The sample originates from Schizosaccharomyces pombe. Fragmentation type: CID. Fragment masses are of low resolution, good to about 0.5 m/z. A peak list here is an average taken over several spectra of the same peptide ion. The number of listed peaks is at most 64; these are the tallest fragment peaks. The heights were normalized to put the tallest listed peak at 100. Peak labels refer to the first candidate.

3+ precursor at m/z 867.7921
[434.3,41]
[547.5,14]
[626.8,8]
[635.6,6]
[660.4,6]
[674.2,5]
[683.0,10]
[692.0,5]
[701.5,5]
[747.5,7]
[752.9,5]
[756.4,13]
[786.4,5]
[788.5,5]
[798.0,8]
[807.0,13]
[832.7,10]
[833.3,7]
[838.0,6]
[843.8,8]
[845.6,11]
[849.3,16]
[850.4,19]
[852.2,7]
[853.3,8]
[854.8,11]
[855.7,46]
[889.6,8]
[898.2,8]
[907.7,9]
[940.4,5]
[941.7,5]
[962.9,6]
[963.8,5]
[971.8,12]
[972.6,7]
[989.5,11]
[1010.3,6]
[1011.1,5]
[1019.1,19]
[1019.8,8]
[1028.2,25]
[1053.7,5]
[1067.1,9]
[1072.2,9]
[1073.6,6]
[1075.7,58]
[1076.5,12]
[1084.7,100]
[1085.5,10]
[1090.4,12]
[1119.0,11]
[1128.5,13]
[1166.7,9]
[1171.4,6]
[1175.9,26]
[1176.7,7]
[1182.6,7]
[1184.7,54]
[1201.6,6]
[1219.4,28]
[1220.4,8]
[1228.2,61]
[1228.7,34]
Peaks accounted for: 434.3: y(4) | 547.5: y(5) +I | 660.4: y(6) +I | 788.5: y(7) +Q | 989.5: y(9) +NS | 1090.4: y(10) +T | 940.4: b(9) | 1053.7: b(10) +L | 1182.6: b(11) +E | 692.0: b(13)^2 +SL | 756.4: b(14)^2 +E | 807.0: b(15)^2 +T | 907.7: b(17)^2 +NS | 971.8: b(18)^2 +Q | 1028.2: b(19)^2 +I | 1084.7: b(20)^2 +I | 1184.7: b(22)^2 +SL | 1228.2: b(23)^2 +S | 1073.6: y(10)-NH3 | 1201.6: y(11)-H2O | 683.0: b(13)-H2O^2 | 798.0: b(15)-H2O^2 | 1019.1: b(19)-H2O^2 | 1075.7: b(20)-H2O^2 | 1119.0: b(21)-H2O^2 or y(20)-H2O^2 | 1128.5: b(21)^2 or y(20)^2
Candidates:
* SATSHIETLLESLETNSQIISLSK (confidence 99%)
Chemical formula: C111H189N29O42
Calculated monoisotopic mass: 2600.3545 Da
Intensity explained: 57%
Bond coverage: 12 of 23
Protein: Putative hydroxymethylpyrimidine/phosphomethylpyrimidine kinase 1 (SPBP8B7.17c, O94265)
Residues: 453-476
Organism: Schizosaccharomyces pombe
Stretches of unproven order: S1-L9, S12-L13, N16-S17, S21-L22